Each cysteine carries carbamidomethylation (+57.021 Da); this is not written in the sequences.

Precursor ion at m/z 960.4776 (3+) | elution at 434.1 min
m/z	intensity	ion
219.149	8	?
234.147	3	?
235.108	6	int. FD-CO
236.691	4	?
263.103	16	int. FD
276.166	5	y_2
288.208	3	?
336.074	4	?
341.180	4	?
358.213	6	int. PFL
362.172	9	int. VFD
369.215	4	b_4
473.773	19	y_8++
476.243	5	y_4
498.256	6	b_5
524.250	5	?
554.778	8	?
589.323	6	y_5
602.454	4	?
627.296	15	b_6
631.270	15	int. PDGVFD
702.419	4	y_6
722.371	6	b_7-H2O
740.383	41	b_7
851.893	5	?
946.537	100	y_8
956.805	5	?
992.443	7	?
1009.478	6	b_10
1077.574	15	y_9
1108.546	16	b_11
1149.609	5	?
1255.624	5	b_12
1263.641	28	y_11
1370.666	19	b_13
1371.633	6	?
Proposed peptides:
1) SPALEELPDGVFDFVDAMPFLIEATR 0.99
Mods: none
Elemental formula: C132H199N29O41S
Monoisotopic mass: 2878.4099 Da
Share of listed intensity explained: 83%
Backbone bonds with an ion: 15 of 25
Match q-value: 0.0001
Protein match: Cyclic nucleotide-binding domain-containing protein (TRIADDRAFT_55492, B3RV15)
Location: 148-173
Observed mass: 2878.411 Da

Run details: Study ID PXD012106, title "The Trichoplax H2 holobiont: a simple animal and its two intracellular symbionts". Sample species: Trichoplax sp. H2. The sample: material: whole animals. Digestion enzyme: trypsin. These are HCD spectra acquired on Q Exactive.